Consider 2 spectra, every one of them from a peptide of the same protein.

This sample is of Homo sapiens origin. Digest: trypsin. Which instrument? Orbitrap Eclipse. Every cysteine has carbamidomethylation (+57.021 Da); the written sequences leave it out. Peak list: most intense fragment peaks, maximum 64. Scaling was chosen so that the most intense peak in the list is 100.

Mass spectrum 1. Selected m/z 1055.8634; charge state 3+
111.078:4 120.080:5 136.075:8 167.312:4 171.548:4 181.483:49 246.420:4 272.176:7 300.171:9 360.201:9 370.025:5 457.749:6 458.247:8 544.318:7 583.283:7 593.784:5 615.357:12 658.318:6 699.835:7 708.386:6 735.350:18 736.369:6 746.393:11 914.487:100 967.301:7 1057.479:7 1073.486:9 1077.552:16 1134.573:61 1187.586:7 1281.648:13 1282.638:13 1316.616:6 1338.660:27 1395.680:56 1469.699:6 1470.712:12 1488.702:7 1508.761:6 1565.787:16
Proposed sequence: LWTEAGAQSELETALGIGGFGYPAMAAINAR
Match confidence: 99%
Fragment assignments:
* 914.487 = y9
* 1134.573 = y11
* 1395.680 = y14
* 1338.660 = y13
* 1565.787 = y16
* 1077.552 = y10
* 1281.648 = y12
* 615.357 = y6
* 746.393 = y7
* 1073.486 = b10
* 360.201 = y3
* 300.171 = b2
* 136.075 = imm Y
* 583.283 = b5-H2O
* 272.176 = a2
* 544.318 = y5
* 658.318 = b6
* 1508.761 = y15
* 1469.699 = b14-H2O
* 457.749 = y9 2+
* 120.080 = imm F

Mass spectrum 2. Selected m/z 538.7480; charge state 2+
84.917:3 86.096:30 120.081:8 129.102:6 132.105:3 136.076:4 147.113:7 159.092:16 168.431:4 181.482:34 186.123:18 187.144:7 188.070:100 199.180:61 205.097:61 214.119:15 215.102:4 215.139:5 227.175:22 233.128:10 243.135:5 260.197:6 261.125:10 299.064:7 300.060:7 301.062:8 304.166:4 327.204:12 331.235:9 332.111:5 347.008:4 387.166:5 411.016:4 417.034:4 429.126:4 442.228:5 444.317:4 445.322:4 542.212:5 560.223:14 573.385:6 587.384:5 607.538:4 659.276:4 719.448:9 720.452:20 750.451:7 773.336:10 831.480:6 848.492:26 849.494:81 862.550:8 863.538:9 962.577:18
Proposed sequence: NVLDSEDVW
Match confidence: 99%
Fragment assignments:
* 205.097 = y1
* 86.096 = imm L/I
* 186.123 = a2
* 159.092 = imm W
* 214.119 = b2
* 327.204 = b3
* 773.336 = b7
* 332.111 = int(DSE)
* 442.228 = b4
* 304.166 = y2

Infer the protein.
Protein disulfide-isomerase A6 (PDIA6, Q15084).

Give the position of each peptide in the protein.
NVLDSEDVW (173-181), LWTEAGAQSELETALGIGGFGYPAMAAINAR (335-365).

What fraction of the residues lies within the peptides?
9% of the protein: 40 of 440 residues.